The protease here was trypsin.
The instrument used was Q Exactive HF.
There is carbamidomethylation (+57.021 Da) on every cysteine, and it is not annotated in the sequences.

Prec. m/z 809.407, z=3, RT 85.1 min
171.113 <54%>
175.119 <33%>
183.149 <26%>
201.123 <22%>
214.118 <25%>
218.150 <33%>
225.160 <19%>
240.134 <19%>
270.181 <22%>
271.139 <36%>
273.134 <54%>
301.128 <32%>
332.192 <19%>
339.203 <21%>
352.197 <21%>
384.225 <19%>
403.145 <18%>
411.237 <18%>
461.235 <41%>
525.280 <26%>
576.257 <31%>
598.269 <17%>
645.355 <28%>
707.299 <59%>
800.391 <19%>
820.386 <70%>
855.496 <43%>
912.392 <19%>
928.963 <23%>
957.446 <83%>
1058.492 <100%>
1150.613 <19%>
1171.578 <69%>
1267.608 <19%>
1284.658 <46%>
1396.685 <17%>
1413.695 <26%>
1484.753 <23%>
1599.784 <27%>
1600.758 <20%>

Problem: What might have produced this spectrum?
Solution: IGVNWGSLDAELLTHLMDENAK
Match probability: 99%

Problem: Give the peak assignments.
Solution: 171.113 is b2, 201.123 is y2-NH3, 214.118 is int(VN), 218.150 is y2, 270.181 is b3, 271.139 is int(GVN), 273.134 is int(NW-CO), 301.128 is int(NW), 332.192 is y3, 352.197 is int(LTH), 384.225 is b4, 461.235 is y4, 576.257 is y5, 707.299 is y6, 800.391 is y14++, 820.386 is y7, 928.963 is y17++, 957.446 is y8, 1058.492 is y9, 1171.578 is y10, 1284.658 is y11, 1396.685 is y12-NH3, 1413.695 is y12, 1484.753 is y13, 1599.784 is y14